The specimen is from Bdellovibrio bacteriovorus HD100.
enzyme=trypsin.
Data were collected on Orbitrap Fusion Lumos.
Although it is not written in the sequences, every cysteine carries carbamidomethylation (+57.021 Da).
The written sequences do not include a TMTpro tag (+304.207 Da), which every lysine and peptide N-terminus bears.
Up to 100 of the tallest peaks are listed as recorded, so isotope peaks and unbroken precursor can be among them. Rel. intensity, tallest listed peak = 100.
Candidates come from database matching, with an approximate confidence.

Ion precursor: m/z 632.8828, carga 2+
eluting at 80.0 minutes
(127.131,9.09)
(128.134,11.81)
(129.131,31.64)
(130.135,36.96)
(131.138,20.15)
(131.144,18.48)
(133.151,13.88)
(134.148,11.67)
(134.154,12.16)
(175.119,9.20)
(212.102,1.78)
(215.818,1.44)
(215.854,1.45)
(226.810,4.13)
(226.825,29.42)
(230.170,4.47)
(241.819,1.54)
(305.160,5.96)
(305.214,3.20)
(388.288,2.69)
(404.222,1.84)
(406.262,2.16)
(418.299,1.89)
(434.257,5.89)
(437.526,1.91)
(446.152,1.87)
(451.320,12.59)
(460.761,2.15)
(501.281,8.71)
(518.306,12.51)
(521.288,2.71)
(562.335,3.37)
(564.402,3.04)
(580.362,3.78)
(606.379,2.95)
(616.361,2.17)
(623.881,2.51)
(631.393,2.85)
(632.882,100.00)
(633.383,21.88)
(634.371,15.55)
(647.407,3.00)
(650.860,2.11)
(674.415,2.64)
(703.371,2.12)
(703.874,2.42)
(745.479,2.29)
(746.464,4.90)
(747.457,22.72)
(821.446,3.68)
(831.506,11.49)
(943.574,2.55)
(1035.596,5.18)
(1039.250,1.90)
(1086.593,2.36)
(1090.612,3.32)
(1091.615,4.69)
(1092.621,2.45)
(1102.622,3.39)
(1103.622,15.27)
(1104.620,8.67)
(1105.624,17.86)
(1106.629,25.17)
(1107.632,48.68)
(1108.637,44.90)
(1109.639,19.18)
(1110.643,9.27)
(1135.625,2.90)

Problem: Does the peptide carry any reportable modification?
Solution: Nope.

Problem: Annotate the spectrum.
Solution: 127.131 (reporter); 128.134 (reporter); 129.131 (reporter); 130.135 (reporter); 131.138 (reporter); 131.144 (reporter); 133.151 (reporter); 134.148 (reporter); 134.154 (reporter); 175.119 (y1); 305.160 (y2-17); 305.214 (whole tag); 406.262 (a1); 434.257 (b1); 501.281 (y4-17); 518.306 (y4); 521.288 (b2); 606.379 (a3); 616.361 (b3-18); 623.881 (precursor-18^2+); 632.882 (precursor^2+); 633.383 (precursor^2+ isotope); 747.457 (b4); 831.506 (y7); 943.574 (b6)

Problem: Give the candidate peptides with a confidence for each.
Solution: ESLIPVFR
Reliability: 95%
Alternative assignments: none